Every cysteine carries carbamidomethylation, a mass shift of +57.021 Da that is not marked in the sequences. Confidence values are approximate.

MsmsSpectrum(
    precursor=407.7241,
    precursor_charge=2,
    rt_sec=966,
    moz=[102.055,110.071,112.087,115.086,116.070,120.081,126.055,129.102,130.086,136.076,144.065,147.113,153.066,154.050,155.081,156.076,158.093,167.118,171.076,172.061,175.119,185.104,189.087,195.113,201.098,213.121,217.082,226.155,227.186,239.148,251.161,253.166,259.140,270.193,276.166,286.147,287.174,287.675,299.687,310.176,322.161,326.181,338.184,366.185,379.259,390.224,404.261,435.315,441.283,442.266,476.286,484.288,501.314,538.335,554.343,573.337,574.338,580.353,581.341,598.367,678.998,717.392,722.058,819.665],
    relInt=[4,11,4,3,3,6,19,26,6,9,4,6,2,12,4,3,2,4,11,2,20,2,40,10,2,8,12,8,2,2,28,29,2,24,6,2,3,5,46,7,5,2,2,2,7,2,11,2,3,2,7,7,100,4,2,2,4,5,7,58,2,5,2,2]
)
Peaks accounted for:
- immonium E, 102.055
- immonium R-17, 112.087
- y1-17, 158.093
- PP-28 internal, 167.118
- y1, 175.119
- a2, 189.087
- PP internal, 195.113
- b2, 217.082
- PK internal, 226.155
- y4^2, 251.161
- y2-17, 259.140
- y2, 276.166
- y5^2, 299.687
- y3, 404.261
- y4-17, 484.288
- y4, 501.314
- y5-18, 580.353
- y5-17, 581.341
- y5, 598.367
Candidates:
1) SEPPKTR (prob. 99%)
Chemical formula: C34H59N11O12
Calculated monoisotopic mass: 813.4345 Da
Share of listed intensity explained: 58%
Backbone bonds with an ion: 5 of 6
Neutral mass: 813.434 Da
Order not shown by the fragments: S1-E2

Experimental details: Recorded for this sample: run type: standard. Which fragmentation method? HCD. The sample consists of synthetic peptides.